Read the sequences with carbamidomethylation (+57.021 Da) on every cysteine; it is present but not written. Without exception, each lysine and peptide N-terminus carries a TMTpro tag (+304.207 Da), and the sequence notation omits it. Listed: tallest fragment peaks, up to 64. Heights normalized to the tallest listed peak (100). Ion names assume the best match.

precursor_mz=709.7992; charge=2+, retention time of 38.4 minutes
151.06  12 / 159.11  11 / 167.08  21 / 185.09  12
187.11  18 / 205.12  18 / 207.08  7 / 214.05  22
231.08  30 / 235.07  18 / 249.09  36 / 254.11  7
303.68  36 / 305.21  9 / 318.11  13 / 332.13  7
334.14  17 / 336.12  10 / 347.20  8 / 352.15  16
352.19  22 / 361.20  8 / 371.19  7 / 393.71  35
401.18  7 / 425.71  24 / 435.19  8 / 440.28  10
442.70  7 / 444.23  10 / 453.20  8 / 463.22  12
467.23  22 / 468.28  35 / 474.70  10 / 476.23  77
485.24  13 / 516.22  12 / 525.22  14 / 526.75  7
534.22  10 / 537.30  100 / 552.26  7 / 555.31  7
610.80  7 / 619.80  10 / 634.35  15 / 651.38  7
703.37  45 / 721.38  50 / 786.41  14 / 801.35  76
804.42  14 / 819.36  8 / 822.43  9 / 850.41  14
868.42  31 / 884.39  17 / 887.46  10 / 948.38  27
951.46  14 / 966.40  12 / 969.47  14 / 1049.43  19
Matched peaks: [(187.11, "y2-H2O"), (205.12, "y2"), (305.21, "tag ion"), (318.11, "internal SM(+15.99)T-H2O"), (332.13, "internal PSM(+15.99)"), (334.14, "y3-H2O"), (336.12, "internal SM(+15.99)T"), (352.15, "y3"), (435.19, "y4-H2O"), (440.28, "a1"), (453.20, "y4"), (468.28, "b1"), (537.30, "b2-H3PO4"), (634.35, "b3-H3PO4"), (721.38, "b4-H3PO4"), (801.35, "b4-H2O"), (819.36, "b4"), (868.42, "b5-H3PO4"), (948.38, "b5-H2O"), (966.40, "b5"), (969.47, "b6-H3PO4"), (1049.43, "b6-H2O")]
Peptide matches:
- YS(+79.97)PSM(+15.99)TM(+15.99)SV [0.98]
Modifications: phosphorylation on S2, oxidation on M5 and oxidation on M7
Elemental formula: C50[13C]7H93N10[15N]2O23PS2
Monoisotopic mass: 1417.5831 Da
Bond coverage: 5 of 8

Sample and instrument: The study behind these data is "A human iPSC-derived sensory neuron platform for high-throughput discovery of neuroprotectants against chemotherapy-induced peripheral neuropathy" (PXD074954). The biological material was derived from Homo sapiens. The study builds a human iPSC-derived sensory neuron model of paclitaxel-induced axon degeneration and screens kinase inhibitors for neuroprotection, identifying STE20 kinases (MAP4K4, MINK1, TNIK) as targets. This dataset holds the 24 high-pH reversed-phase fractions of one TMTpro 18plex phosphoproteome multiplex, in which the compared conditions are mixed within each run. Experimental condition: run type: fraction series; extract: Fe-NTA phosphopeptide enrichment; fraction: 16. Peptides were generated by digestion with trypsin. The measurements used Orbitrap Ascend as the mass spectrometer and HCD for fragmentation.